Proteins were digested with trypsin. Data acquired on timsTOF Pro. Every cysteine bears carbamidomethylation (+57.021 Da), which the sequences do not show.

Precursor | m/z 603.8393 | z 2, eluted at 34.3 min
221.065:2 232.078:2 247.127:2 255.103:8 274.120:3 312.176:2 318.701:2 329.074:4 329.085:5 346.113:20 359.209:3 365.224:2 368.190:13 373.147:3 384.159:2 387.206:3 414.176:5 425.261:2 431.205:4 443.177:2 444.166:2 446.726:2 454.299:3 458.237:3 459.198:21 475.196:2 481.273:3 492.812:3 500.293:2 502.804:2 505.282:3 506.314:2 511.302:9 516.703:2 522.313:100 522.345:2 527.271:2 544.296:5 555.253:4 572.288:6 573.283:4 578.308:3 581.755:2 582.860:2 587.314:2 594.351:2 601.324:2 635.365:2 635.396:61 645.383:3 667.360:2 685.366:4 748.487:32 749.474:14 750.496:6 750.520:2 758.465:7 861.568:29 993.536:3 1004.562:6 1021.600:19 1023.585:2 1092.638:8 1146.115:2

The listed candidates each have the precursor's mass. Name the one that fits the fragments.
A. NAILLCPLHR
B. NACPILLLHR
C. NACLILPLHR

Choice C (NACLILPLHR).

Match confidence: very high, 99%
Interpreted peaks: 522.313 is y4, 635.396 is y5, 748.487 is y6, 861.568 is y7, 459.198 is b4, 346.113 is b3, 1021.600 is y8, 511.302 is y8²⁺, 1092.638 is y9, 572.288 is b5, 1004.562 is y8-NH3, 329.085 is b3-NH3, 431.205 is a4, 685.366 is b6, 555.253 is b5-NH3, 387.206 is internal CLI, 274.120 is internal CL, 505.282 is y4-NH3, 312.176 is y2, 425.261 is y3, 667.360 is b6-H2O